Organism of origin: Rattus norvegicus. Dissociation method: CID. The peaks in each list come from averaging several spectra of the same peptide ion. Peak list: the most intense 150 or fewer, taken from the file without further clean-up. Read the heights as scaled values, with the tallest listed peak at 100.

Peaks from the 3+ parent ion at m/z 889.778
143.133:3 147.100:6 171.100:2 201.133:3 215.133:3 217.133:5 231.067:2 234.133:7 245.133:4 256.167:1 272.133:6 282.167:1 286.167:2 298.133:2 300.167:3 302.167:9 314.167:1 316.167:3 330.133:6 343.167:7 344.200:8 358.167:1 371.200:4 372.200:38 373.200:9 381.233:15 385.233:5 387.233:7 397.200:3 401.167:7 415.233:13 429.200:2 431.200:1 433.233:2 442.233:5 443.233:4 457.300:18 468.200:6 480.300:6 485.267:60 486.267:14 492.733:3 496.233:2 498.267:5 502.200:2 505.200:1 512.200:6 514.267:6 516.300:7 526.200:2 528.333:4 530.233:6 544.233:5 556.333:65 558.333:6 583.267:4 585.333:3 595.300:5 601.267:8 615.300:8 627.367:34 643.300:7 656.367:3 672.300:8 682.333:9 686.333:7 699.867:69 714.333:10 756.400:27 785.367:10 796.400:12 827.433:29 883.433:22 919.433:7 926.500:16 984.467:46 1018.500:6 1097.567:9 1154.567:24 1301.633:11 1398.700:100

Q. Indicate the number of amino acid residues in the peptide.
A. Peptide length = 25 residues.

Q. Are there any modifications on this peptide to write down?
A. Yes, report cyclisation to pyroglutamate on Q1.

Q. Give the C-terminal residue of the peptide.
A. Lysine, K.

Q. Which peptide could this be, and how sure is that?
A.
1. Q(pyro)FLLAAEAVDDIPFGITSNSDVFSK: 0.99

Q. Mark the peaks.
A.
1398.70: y13
699.87: y13++
556.33: b5
485.27: b4
984.47: y9
372.20: b3
627.37: b6
827.43: b8
756.40: b7
1154.57: y11
883.43: y8
926.50: b9
486.27: b4 M+1
415.23: int IPFG
796.40: y7
1301.63: y12
682.33: y6
1097.57: y10
373.20: b3 M+1
344.20: a3
343.17: int AAEA
401.17: int AVDD
480.30: y4
330.13: int VDD
595.30: y5
217.13: int PF-CO
245.13: int PF
371.20: int AEAV
492.73: y9++
231.07: int DD
256.17: int LAA

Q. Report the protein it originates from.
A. Protein disulfide-isomerase (P4hb, P04785), residues 173 to 197.

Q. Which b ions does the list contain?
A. b3, b4, b5, b6, b7, b8 and b9.

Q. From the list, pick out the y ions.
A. y4, y5, y6, y7, y8, y9, y10, y11, y12 and y13.